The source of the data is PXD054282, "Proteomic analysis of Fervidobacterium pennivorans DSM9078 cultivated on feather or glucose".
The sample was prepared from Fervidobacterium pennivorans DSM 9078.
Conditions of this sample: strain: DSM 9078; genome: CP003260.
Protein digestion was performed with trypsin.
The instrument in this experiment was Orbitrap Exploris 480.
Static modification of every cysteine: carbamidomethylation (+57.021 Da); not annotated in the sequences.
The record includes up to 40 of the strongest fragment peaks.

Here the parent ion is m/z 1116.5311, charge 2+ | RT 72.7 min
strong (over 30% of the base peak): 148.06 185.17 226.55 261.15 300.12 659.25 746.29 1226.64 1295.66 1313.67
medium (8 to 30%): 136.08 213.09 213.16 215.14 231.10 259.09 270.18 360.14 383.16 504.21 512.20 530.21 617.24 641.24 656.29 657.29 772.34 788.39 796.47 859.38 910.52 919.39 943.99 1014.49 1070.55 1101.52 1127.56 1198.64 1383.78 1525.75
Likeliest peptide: IVGLYLHNCGVSPDSTEEIE
Confidence: 99%
Lower-ranked matches: none close
Modified residues: only the fixed ones; Precursor error: +2.7 ppm; Explained intensity: 69%; Cleavages seen: 11 of 19; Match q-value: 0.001; Protein: Cytidylate kinase (cmk, H9UEJ2); Residues: 39-58; Termini: one end was not made by the enzyme; Order not shown by the fragments: I1-V2, L4-H7, P13-D14, S15-E18
Peaks accounted for: 136.08 [Y immonium], 148.06 [y1+], 185.17 [a2+], 213.09 [int(PD)], 213.16 [b2+], 231.10 [int(TE)], 259.09 [int(EE)], 261.15 [y2+], 270.18 [b3+], 300.12 [int(SPD)], 360.14 [int(TEE)], 530.21 [int(PDSTE)], 659.25 [int(PDSTEE)], 796.47 [b7+], 910.52 [b8+], 919.39 [y8+], 1070.55 [b9+], 1127.56 [b10+], 1198.64 [a11+], 1226.64 [b11+], 1295.66 [b12-H2O+], 1313.67 [b12+], 1525.75 [b14+]